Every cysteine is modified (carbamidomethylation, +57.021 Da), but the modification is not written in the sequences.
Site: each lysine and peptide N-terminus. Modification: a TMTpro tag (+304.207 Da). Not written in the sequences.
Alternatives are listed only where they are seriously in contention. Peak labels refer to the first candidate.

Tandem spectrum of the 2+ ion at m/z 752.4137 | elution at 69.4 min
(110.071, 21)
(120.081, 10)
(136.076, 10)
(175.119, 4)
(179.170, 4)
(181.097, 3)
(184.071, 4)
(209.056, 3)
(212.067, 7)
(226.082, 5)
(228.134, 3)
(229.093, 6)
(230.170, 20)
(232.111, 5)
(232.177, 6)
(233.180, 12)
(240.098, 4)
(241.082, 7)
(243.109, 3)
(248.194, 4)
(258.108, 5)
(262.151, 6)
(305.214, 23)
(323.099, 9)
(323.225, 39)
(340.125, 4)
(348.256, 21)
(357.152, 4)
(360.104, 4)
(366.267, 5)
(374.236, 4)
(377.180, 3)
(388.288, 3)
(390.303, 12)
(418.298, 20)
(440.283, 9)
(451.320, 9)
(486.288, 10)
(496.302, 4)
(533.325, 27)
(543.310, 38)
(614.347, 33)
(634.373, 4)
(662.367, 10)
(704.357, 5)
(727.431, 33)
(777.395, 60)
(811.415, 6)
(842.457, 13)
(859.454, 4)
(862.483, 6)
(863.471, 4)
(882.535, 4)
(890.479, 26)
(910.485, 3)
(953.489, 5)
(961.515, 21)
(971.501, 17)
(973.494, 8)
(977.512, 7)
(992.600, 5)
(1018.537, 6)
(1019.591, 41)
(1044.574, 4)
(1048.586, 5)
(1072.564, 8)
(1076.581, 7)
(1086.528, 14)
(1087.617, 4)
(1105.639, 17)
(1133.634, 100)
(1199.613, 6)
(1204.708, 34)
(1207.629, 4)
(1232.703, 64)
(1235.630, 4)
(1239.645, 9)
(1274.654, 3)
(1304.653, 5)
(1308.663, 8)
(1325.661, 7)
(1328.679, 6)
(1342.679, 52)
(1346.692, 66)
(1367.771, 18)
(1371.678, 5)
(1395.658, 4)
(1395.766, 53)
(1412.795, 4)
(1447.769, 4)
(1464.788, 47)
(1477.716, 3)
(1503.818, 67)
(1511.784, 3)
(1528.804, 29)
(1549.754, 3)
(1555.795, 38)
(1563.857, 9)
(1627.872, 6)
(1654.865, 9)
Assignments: 451.320 (y1) | 842.457 (y4) | 971.501 (y5) | 1086.528 (y6) | 418.298 (b1) | 533.325 (b2) | 662.367 (b3) | 953.489 (y5-H2O) | 390.303 (a1) | 634.373 (a3) | 1503.818 (precursor) | 120.081 (F immonium) | 305.214 (tag ion)
Plausible peptides:
1) IDEEFDK (confidence 0.85)
Modifications: only the fixed ones; Calculated monoisotopic mass: 1502.8114 Da; Mass error: +1.0 ppm; Bond coverage: 4 of 6; From protein: Myocyte enhancer factor 2D (Mef2d, A0A8I6GLN1); Protein positions: 117-123; Neutral mass: 1502.813 Da; Stretches of unproven order: E4-D6

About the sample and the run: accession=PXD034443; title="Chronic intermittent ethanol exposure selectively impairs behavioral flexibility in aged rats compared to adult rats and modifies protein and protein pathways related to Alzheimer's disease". The sample analysed here came from Rattus norvegicus. Recorded for this sample: material: hippocampus; time: aged (70 weeks old at start); tmt mix: ethanol gavage and water gavage rats; fraction: 22. enzyme=trypsin. The spectra were recorded on Q Exactive HF.